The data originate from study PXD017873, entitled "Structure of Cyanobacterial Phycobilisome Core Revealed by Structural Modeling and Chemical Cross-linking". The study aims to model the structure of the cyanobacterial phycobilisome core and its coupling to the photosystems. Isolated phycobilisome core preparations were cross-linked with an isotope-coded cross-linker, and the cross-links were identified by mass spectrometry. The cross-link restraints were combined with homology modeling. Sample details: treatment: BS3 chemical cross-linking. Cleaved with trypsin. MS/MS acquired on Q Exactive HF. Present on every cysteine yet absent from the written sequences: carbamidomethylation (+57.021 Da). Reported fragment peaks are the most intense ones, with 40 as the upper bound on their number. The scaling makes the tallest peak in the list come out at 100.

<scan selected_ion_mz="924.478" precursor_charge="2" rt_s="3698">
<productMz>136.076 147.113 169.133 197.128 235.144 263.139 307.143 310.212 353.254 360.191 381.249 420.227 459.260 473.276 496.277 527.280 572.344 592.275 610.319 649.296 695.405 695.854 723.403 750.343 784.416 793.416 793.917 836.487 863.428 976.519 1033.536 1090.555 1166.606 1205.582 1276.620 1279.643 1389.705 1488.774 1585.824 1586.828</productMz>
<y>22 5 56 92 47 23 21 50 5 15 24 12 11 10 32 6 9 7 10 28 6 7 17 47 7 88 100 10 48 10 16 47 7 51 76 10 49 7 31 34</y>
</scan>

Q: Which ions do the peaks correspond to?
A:
  147.113 y1 +K
  307.143 y2 +C
  420.227 y3 +I
  592.275 y5 +GD
  649.296 y6 +G
  750.343 y7 +T
  863.428 y8 +I
  976.519 y9 +I
  1033.536 y10 +G
  1090.555 y11 +G
  1205.582 y12 +D
  1276.620 y13 +A
  1389.705 y14 +I
  1488.774 y15 +V
  1585.824 y16 +P
  793.416 y16(2+)
  263.139 b2 +YV
  360.191 b3 +P
  459.260 b4 +V
  572.344 b5 +I
  784.416 y16-H2O(2+)
  235.144 a2
  169.133 int. VP-CO
  197.128 int. VP
  310.212 int. PVI
  381.249 int. PVIA
  496.277 int. PVIAD
  136.076 imm. Y
  793.917 y16(2+)+i
  1586.828 y16+i

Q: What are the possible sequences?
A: YVPVIADGGIITGGDICK
Chance of being right: 0.99
Next best: none close

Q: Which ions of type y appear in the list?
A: y1, y2, y3, y5, y6, y7, y8, y9, y10, y11, y12, y13, y14, y15 and y16.